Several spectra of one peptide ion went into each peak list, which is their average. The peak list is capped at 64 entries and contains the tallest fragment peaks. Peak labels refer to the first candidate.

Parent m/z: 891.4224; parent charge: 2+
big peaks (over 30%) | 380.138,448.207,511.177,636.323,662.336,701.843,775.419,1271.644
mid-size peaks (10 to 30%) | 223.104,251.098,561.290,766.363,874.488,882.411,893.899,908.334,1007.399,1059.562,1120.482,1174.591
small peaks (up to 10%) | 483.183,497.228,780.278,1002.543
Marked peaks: 448.207 = y4+, 561.290 = y5+ +I, 662.336 = y6+ +T, 775.419 = y7+ +I, 874.488 = y8+ +V, 1002.543 = y9+ +Q, 1059.562 = y10+ +G, 1174.591 = y11+ +D, 1271.644 = y12+ +P, 636.323 = y12++, 701.843 = y13++ +M, 766.363 = y14++ +E, 251.098 = b2+ +SY, 380.138 = b3+ +E, 511.177 = b4+ +M, 780.278 = b7+ +PDG, 908.334 = b8+ +Q, 1007.399 = b9+ +V, 1120.482 = b10+ +I, 223.104 = a2+, 483.183 = a4+, 882.411 = precursor-H2O++, 497.228 = internal PDGQV
Assignment: SYEMPDGQVITIGSER
Posterior probability: 99%
Runners-up: none
PTMs: none
Backbone bonds with an ion: 11 of 15
Source protein: Actin-1 (ACT1, P02582)
Location: 239-254

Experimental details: In terms of species, the sample is from Zea mays. Fragmentation | CID.